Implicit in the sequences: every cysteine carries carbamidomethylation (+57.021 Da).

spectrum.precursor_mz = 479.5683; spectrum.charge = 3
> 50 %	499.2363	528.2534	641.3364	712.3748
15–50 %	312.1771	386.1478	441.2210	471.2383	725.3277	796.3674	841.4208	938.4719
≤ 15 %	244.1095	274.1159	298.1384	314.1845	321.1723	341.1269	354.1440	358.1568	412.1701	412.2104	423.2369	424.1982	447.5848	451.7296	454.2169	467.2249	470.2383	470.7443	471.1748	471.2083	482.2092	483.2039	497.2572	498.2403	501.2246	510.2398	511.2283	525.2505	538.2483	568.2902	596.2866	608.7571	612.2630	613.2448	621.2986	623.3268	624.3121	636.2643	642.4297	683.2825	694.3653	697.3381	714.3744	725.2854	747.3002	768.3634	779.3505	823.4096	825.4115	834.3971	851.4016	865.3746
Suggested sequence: GT(-18.01)MNIPEALSEHR (prob. 85%)
Modified residues: dehydration on T2; Elemental formula: C60H97N19O20S; Mass error: -3.3 ppm; Cleavages seen: 8 of 12; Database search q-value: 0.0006
Explained peaks: 244.1095: a3, 298.1384: int PEA, 312.1771: y2, 321.1723: y5++, 354.1440: int SEH, 358.1568: a4, 386.1478: b4, 412.2104: y7-H2O++, 424.1982: y3-NH3, 441.2210: y3, 467.2249: int LSEH, 471.2383: a5, 482.2092: b5-NH3, 499.2363: b5, 510.2398: y4-H2O, 511.2283: y4-NH3, 528.2534: y4, 568.2902: a6, 596.2866: b6, 623.3268: y5-H2O, 624.3121: y5-NH3, 641.3364: y5, 694.3653: y6-H2O, 697.3381: a7, 712.3748: y6, 725.3277: b7, 796.3674: b8, 823.4096: y7-H2O, 841.4208: y7, 938.4719: y8

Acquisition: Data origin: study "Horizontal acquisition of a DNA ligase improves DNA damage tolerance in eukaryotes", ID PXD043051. The sample was obtained from Adineta vaga. Sample details: material: whole animal soluble protein extract. Digestion enzyme: trypsin. Note that the instrument was timsTOF Pro.